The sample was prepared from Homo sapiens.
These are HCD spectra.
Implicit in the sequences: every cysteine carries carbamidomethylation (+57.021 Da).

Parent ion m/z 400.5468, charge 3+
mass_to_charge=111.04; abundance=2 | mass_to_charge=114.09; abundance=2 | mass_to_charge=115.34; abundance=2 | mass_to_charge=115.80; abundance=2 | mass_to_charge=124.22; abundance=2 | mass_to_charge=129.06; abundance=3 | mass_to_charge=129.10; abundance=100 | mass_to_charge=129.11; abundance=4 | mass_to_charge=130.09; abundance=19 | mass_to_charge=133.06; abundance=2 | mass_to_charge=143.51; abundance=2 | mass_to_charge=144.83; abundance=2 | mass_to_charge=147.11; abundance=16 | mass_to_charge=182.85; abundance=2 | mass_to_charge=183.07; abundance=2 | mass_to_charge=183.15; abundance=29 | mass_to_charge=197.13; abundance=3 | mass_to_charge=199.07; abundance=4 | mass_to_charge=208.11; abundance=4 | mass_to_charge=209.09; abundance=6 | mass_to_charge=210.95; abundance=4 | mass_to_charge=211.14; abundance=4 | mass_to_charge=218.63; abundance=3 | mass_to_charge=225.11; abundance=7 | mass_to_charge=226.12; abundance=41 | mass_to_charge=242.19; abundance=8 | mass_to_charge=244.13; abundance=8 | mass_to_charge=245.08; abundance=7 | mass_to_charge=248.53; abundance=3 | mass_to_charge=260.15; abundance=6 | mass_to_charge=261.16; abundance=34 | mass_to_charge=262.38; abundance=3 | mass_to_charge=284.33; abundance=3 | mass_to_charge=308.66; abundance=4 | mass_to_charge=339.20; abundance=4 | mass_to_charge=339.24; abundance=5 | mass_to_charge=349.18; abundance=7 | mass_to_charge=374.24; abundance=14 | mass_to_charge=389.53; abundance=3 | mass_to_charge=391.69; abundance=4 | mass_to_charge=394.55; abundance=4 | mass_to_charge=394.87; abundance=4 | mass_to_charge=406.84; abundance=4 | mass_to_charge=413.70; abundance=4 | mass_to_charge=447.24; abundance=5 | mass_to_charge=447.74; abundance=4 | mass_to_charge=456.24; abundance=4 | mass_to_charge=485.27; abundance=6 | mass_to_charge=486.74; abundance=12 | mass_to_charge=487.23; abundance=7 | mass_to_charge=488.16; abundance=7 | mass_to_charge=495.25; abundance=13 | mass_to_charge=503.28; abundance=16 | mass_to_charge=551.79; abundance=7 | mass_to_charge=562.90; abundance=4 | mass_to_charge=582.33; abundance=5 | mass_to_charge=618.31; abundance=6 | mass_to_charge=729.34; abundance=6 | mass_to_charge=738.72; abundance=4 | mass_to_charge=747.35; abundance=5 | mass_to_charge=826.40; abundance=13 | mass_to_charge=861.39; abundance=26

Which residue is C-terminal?
Lysine [K].

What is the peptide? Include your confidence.
1) PLKNQ[+0.9840]DEINK - 0.90
2) PLKN[+0.9840]QDEINK - 0.10
Localization is not certain.

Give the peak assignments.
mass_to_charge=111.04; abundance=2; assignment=? | mass_to_charge=114.09; abundance=2; assignment=? | mass_to_charge=115.34; abundance=2; assignment=? | mass_to_charge=115.80; abundance=2; assignment=? | mass_to_charge=124.22; abundance=2; assignment=? | mass_to_charge=129.06; abundance=3; assignment=? | mass_to_charge=129.10; abundance=100; assignment=y1-H2O | mass_to_charge=129.11; abundance=4; assignment=? | mass_to_charge=130.09; abundance=19; assignment=y1-NH3 | mass_to_charge=133.06; abundance=2; assignment=? | mass_to_charge=143.51; abundance=2; assignment=? | mass_to_charge=144.83; abundance=2; assignment=? | mass_to_charge=147.11; abundance=16; assignment=y1 | mass_to_charge=182.85; abundance=2; assignment=? | mass_to_charge=183.07; abundance=2; assignment=? | mass_to_charge=183.15; abundance=29; assignment=a2 | mass_to_charge=197.13; abundance=3; assignment=? | mass_to_charge=199.07; abundance=4; assignment=? | mass_to_charge=208.11; abundance=4; assignment=? | mass_to_charge=209.09; abundance=6; assignment=? | mass_to_charge=210.95; abundance=4; assignment=? | mass_to_charge=211.14; abundance=4; assignment=b2 | mass_to_charge=218.63; abundance=3; assignment=b4-NH3^2 | mass_to_charge=225.11; abundance=7; assignment=? | mass_to_charge=226.12; abundance=41; assignment=? | mass_to_charge=242.19; abundance=8; assignment=internal LK | mass_to_charge=244.13; abundance=8; assignment=y2-NH3 | mass_to_charge=245.08; abundance=7; assignment=internal Q[+0.9840]D | mass_to_charge=248.53; abundance=3; assignment=? | mass_to_charge=260.15; abundance=6; assignment=? | mass_to_charge=261.16; abundance=34; assignment=y2 | mass_to_charge=262.38; abundance=3; assignment=? | mass_to_charge=284.33; abundance=3; assignment=? | mass_to_charge=308.66; abundance=4; assignment=? | mass_to_charge=339.20; abundance=4; assignment=? | mass_to_charge=339.24; abundance=5; assignment=b3 | mass_to_charge=349.18; abundance=7; assignment=b6^2 | mass_to_charge=374.24; abundance=14; assignment=y3 | mass_to_charge=389.53; abundance=3; assignment=? | mass_to_charge=391.69; abundance=4; assignment=? | mass_to_charge=394.55; abundance=4; assignment=prec-H2O^3 | mass_to_charge=394.87; abundance=4; assignment=prec-NH3^3 | mass_to_charge=406.84; abundance=4; assignment=? | mass_to_charge=413.70; abundance=4; assignment=b7^2 | mass_to_charge=447.24; abundance=5; assignment=? | mass_to_charge=447.74; abundance=4; assignment=? | mass_to_charge=456.24; abundance=4; assignment=? | mass_to_charge=485.27; abundance=6; assignment=y4-H2O | mass_to_charge=486.74; abundance=12; assignment=y8-NH3^2 | mass_to_charge=487.23; abundance=7; assignment=? | mass_to_charge=488.16; abundance=7; assignment=internal NQ[+0.9840]DE | mass_to_charge=495.25; abundance=13; assignment=y8^2 | mass_to_charge=503.28; abundance=16; assignment=y4 | mass_to_charge=551.79; abundance=7; assignment=y9^2 | mass_to_charge=562.90; abundance=4; assignment=? | mass_to_charge=582.33; abundance=5; assignment=b5 | mass_to_charge=618.31; abundance=6; assignment=y5 | mass_to_charge=729.34; abundance=6; assignment=y6-H2O | mass_to_charge=738.72; abundance=4; assignment=? | mass_to_charge=747.35; abundance=5; assignment=y6 | mass_to_charge=826.40; abundance=13; assignment=b7 | mass_to_charge=861.39; abundance=26; assignment=y7

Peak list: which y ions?
y1, y2, y3, y4, y5, y6, y7, y8 and y9.

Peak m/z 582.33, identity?
For m/z 582.33, the assignment is b5: the first 5 residues (PLKNQ), charge 1+.

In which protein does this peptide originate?
Protein TFG (TFG, Q92734), residues 170 to 179.

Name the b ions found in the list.
b2, b3, b5, b6 and b7.